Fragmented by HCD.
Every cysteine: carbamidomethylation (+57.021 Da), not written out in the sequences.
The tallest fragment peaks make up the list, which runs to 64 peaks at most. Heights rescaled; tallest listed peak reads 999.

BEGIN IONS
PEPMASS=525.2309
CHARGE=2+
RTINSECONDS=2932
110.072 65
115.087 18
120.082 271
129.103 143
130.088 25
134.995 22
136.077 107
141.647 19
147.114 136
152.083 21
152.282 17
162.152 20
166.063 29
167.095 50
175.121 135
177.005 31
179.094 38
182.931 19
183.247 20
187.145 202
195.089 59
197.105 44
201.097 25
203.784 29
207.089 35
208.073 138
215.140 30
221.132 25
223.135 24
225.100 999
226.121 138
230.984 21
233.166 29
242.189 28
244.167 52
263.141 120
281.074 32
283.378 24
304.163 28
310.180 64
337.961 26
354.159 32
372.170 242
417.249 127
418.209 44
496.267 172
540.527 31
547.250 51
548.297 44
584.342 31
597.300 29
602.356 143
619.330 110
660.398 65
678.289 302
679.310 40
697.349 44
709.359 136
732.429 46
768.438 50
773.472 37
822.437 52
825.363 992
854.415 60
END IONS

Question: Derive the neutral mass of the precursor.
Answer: The neutral mass is 1048.447 Da, from (m/z − 1.00728) × 2.

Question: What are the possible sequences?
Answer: SHFMENER, almost certain

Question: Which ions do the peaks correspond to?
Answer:
- 225.100: b2
- 825.363: y6
- 678.289: y5
- 120.082: F immonium
- 372.170: b3
- 175.121: y1
- 110.072: H immonium
- 547.250: y4
- 197.105: a2
- 418.209: y3
- 207.089: b2-18
- 354.159: b3-18
- 304.163: y2